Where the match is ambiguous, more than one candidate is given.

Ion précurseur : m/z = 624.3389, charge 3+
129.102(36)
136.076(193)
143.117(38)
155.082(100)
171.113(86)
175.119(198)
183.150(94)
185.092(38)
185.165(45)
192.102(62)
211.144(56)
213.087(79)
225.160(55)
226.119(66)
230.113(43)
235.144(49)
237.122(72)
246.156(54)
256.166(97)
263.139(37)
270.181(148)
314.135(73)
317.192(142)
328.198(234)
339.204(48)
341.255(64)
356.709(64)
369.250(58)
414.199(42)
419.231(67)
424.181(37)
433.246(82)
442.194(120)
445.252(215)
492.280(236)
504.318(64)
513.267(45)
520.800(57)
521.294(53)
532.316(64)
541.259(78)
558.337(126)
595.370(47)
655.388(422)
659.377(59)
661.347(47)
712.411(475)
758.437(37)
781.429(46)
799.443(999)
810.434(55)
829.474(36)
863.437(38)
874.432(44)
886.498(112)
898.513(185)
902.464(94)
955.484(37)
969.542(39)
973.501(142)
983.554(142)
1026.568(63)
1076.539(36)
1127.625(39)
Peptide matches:
- IGVVYPDTGAVSGPLQAAR (prob. 0.99)
Mods: none
Molecular formula: C83H135N23O26
Error: +0.0 ppm
Explained intensity: 78%
Bond coverage: 16 of 18
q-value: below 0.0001
Organism: Frankia alni
Measured neutral mass: 1869.995 Da
Order not shown by the fragments: I1-G2, P6-D7
Peak labels:
y1 +R 175.119
y2 +A 246.156
y3 +A 317.192
y4 +Q 445.252
y5 +L 558.337
y6 +P 655.388
y6(2+) 328.198
y7 +G 712.411
y7(2+) 356.709
y8 +S 799.443
y9 +V 898.513
y10 +A 969.542
y11 +G 1026.568
y12 +T 1127.625
b2 +IG 171.113
b3 +V 270.181
b4 +V 369.250
b5 +Y 532.316
b9 902.464
b10 +A 973.501
y8-H2O 781.429
y14-H2O(2+) 661.347
b10-H2O 955.484
a2 143.117
a4 341.255
a5 504.318
int GP 155.082
int PL-CO 183.150
int PD-CO 185.092
int PL 211.144
int PD 213.087
int TGA 230.113
int VY-CO 235.144
int GVV 256.166
int VY 263.139
int PDT 314.135
int PLQ 339.204
int GVVY 419.231
int PDTGA 442.194
int PDTGAV 541.259
imm(Y) 136.076

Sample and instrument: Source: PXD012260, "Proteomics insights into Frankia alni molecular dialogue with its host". Source species: Frankia alni ACN14a. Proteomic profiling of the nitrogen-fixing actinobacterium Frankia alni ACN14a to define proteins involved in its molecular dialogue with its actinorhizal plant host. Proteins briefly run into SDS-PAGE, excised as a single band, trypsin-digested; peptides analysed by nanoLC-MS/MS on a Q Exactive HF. Experimental condition: strain: ACN14a. Cleaved with trypsin.